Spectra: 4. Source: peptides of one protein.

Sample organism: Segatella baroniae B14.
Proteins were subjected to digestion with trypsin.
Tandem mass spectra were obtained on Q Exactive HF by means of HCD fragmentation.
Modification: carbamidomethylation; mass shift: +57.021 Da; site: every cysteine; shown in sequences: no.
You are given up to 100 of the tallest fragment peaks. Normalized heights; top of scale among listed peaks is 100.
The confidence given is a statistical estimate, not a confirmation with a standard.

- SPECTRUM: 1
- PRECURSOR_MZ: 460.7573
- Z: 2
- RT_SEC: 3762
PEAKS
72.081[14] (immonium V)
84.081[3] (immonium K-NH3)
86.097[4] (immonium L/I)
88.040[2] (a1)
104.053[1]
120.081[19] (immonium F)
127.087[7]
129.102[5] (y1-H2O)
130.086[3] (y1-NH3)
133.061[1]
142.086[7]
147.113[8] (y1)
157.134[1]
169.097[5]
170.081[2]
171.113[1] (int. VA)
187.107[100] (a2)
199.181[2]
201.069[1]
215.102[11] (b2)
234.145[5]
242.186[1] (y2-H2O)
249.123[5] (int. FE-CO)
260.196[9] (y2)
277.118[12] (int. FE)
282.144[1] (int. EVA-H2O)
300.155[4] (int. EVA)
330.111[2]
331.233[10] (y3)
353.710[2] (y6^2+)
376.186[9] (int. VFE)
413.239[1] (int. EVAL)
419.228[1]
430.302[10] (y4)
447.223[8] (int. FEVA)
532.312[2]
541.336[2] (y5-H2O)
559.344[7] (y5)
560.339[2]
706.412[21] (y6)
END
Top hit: DVFEVALK
Certainty: very high

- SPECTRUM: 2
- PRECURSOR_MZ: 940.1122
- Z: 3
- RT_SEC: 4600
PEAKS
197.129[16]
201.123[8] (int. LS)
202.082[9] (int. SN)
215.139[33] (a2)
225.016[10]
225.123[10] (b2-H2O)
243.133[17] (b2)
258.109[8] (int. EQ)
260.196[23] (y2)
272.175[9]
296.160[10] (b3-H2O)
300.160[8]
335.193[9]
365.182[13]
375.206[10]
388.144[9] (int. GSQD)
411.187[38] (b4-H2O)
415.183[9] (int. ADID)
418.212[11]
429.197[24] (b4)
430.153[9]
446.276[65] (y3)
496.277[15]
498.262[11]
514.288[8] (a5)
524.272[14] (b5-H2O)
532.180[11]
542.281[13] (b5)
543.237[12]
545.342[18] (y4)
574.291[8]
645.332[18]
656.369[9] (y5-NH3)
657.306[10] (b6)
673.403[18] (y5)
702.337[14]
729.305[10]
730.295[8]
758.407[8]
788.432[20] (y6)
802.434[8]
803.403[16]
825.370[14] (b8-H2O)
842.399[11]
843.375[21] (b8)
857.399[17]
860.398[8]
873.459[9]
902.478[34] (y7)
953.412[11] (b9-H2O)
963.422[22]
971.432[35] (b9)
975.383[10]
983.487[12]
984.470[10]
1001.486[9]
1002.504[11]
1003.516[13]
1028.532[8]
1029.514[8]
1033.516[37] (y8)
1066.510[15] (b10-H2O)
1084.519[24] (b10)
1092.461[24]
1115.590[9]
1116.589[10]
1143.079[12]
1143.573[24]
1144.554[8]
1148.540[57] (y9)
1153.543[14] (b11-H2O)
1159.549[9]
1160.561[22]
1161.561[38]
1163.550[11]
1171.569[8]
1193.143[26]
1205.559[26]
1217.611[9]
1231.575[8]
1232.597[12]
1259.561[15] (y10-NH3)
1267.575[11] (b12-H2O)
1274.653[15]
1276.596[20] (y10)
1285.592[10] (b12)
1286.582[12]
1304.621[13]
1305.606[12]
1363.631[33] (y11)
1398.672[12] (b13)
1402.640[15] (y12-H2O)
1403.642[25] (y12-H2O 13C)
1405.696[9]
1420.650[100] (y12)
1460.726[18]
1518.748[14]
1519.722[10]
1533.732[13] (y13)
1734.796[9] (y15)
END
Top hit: ELADIDGEQLSNIGSQDMNDQVWLK
Certainty: very high

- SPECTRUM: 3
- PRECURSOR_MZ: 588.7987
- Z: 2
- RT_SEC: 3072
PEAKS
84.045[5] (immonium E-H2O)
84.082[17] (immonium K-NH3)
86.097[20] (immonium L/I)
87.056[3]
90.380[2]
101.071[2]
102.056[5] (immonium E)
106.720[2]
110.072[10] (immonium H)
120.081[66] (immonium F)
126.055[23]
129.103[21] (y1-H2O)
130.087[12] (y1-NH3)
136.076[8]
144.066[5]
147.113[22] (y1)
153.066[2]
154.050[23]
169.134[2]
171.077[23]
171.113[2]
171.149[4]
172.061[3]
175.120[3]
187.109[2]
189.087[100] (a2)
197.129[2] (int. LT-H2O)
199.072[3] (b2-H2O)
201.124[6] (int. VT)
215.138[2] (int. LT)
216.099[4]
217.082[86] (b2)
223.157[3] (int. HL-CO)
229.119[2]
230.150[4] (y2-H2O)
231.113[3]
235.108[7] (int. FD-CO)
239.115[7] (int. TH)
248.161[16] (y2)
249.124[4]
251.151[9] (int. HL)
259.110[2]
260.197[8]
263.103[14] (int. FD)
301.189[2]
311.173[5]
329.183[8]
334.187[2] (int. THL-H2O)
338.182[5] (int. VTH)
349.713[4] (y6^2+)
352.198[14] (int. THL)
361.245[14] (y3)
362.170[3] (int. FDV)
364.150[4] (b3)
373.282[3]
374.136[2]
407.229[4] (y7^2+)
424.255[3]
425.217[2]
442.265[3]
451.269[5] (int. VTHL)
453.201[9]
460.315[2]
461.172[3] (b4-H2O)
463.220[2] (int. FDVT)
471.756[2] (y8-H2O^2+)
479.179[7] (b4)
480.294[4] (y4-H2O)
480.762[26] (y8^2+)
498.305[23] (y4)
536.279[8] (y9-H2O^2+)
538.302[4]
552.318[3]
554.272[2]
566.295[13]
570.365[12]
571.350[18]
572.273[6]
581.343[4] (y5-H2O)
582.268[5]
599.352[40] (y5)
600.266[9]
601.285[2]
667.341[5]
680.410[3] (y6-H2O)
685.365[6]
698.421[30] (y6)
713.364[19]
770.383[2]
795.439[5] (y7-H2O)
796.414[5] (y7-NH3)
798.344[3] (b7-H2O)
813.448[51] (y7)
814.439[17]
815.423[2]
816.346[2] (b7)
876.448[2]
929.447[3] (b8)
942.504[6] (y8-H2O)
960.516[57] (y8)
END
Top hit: SEFDVTHLTK
Certainty: very high

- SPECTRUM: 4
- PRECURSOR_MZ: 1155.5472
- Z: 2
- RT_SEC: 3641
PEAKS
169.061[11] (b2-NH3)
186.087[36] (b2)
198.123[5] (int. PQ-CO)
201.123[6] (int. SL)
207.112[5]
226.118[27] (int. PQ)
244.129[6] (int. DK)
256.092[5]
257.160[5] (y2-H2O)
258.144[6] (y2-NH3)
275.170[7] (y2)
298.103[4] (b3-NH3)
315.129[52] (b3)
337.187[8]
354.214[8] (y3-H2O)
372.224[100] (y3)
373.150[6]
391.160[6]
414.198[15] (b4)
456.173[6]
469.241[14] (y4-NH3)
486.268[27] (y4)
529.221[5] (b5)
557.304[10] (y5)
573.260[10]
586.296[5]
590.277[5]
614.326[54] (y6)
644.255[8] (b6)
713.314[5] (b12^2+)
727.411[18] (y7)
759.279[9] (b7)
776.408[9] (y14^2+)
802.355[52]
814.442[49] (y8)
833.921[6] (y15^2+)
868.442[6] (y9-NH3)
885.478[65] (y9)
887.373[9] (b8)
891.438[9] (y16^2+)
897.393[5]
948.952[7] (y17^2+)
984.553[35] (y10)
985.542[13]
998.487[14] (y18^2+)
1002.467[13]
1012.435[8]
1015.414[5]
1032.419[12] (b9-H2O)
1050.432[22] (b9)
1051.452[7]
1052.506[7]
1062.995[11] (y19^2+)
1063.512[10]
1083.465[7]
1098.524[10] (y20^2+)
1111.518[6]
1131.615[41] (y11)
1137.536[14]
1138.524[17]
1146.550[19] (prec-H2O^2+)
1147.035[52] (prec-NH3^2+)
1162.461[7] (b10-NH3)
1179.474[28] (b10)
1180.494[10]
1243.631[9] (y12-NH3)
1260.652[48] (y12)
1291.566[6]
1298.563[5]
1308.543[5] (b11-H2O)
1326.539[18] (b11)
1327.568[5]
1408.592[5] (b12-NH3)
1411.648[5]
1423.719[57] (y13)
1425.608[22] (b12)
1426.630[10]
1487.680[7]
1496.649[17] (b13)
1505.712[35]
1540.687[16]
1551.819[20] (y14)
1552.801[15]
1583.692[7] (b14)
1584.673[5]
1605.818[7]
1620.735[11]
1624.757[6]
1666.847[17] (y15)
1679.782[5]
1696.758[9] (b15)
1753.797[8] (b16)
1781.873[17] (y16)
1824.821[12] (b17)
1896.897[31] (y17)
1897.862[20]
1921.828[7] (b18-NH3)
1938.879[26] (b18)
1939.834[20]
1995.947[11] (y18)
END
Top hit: NAEVDDDKYEFVASLGANPQK
Certainty: very high

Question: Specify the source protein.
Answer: Putative L-asparaginase (PBR_1713, D8DV97).

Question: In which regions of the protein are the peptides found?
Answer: ELADIDGEQLSNIGSQDMNDQVWLK (65-89), SEFDVTHLTK (225-234), DVFEVALK (276-283), NAEVDDDKYEFVASLGANPQK (305-325).

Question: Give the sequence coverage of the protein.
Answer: They cover 18% of the protein, 64 of its 350 residues.